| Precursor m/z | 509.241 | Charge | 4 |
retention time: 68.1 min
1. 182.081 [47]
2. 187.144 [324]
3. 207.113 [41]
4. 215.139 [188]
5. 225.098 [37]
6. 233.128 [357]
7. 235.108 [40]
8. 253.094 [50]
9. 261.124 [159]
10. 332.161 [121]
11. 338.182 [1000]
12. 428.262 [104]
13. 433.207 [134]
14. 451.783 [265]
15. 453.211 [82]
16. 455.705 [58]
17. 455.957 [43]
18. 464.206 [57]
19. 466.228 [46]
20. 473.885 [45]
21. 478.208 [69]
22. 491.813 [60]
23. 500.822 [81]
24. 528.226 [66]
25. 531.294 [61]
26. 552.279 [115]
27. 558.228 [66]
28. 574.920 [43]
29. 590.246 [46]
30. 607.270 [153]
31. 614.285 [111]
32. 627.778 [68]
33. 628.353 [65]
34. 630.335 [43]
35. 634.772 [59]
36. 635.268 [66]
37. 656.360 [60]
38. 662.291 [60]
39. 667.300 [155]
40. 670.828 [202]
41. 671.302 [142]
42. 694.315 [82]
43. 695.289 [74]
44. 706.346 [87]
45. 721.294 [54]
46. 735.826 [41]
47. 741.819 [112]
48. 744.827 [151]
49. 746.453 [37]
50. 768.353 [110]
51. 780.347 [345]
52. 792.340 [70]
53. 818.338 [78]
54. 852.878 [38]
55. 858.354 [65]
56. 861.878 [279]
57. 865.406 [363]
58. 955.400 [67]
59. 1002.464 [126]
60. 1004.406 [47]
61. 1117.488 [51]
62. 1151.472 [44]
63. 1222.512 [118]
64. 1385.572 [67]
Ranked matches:
1. ITPYAFSHDHPTDVDYR | 99%
PTMs: none
Theoretical neutral mass: 2032.9279 Da
Share of listed intensity explained: 66%
Cleavages seen: 14 of 16
Species: Homo sapiens
Observed mass: 2032.935 Da
Explained peaks: a2 = 187.144, internal-YA-CO = 207.113, b2 = 215.139, internal-SH = 225.098, internal-PY-CO = 233.128, internal-YA = 235.108, internal-HD = 253.094, internal-PY = 261.124, internal-PYA = 332.161, y2 = 338.182, y7^2 = 433.207, y3 = 453.211, y15^4 = 455.705, y15^4 isotope = 455.957, internal-PTDVD = 528.226, y4 = 552.279, y14^3 = 574.920, y15^3 = 607.270, y10^2 = 627.778, y11-H2O^2 = 662.291, y5 = 667.300, y11^2 = 671.302, y12-H2O^2 = 735.826, y12^2 = 744.827, y6 = 768.353, y13^2 = 780.347, y14-H2O^2 = 852.878, y14^2 = 861.878, y7 = 865.406, y8 = 1002.464, y9 = 1117.488

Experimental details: Sample: Homo sapiens. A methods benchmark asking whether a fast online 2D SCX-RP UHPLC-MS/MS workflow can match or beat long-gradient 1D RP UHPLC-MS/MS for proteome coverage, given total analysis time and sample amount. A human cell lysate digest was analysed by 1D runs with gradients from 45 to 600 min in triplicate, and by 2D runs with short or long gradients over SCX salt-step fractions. The sample: run type: fraction series; material: cell lysate tryptic digest; method: 2D SCX-RP UHPLC-MS/MS, long gradients; fraction: SCX 100 mM salt step. Fragmented by HCD.